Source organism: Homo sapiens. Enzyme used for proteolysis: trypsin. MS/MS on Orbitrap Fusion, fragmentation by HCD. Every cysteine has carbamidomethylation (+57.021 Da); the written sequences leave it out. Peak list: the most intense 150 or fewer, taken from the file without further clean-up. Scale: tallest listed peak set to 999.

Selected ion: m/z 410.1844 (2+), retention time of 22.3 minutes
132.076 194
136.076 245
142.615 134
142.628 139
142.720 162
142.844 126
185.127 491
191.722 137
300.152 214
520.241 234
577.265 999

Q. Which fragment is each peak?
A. y1 +R[+10.0083] at 185.127, y2 +D at 300.152, y4 +GY at 520.241, y5 +G at 577.265, immonium Y at 136.076

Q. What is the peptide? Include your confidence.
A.
1. NQGGYDR[+10.0083] 0.99